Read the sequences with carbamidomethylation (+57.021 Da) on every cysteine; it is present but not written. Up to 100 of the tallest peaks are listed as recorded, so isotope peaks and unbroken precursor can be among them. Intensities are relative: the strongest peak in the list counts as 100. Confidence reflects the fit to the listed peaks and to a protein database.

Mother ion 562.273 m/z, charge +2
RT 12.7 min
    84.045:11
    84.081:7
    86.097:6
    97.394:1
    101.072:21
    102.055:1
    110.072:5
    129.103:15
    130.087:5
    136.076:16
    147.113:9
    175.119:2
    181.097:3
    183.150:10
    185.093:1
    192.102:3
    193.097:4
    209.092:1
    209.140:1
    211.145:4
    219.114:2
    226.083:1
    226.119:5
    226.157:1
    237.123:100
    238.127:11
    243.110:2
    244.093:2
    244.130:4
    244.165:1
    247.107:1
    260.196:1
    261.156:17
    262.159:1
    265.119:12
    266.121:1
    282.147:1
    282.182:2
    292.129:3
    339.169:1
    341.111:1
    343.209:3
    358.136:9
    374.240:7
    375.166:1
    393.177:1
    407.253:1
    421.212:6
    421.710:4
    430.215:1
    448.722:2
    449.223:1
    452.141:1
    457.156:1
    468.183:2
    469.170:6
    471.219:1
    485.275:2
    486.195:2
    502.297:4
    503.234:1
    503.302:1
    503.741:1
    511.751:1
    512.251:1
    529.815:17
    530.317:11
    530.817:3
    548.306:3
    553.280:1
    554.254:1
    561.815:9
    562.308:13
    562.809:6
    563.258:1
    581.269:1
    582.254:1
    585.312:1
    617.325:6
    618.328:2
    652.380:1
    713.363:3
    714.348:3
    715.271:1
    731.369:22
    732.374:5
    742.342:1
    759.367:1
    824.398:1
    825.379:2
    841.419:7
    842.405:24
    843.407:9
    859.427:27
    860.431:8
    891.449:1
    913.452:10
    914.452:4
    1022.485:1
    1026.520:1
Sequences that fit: {"TYQNDQINK": 0.99}
Modified residues: none | Formula: C47H74N14O18 | Theoretical neutral mass: 1122.5306 Da | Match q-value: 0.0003 | Neutral mass: 1122.531 Da | Residues the ladder does not order: none
Fragment annotation: y1 at 147.113, y2 at 261.156, y3 at 374.240, y4 at 502.297, y5 at 617.325, y6 at 731.369, y7 at 859.427, y7^2 at 430.215, y8 at 1022.485, y8^2 at 511.751, b2 at 265.119, b3 at 393.177, y1-18 at 129.103, y1-17 at 130.087, y2-17 at 244.130, y4-17 at 485.275, y6-18 at 713.363, y6-17 at 714.348, y7-18 at 841.419, y7-17 at 842.405, y7-18^2 at 421.212, y8-17^2 at 503.234, b2-18 at 247.107, b3-18 at 375.166, a2 at 237.123, int QN at 243.110, int DQ at 244.093, int YQ at 292.129, int QND at 358.136, int NDQI at 471.219, int QNDQ at 486.195, imm Q-17 at 84.045, imm K-17 at 84.081, imm L/I at 86.097, imm Q at 101.072, imm Y at 136.076, a2 isotope at 238.127, y2 isotope at 262.159, b2 isotope at 266.121, y7-18^2 isotope at 421.710, y4 isotope at 503.302, y8^2 isotope at 512.251, y5 isotope at 618.328, y6 isotope at 732.374, y7-17 isotope at 843.407, y7 isotope at 860.431

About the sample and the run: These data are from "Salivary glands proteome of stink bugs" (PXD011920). Sample conditions: material: salivary glands (mature females); extract: soluble protein, trypsin digest. Enzymatic digestion was performed using trypsin. The data come from Q Exactive Plus.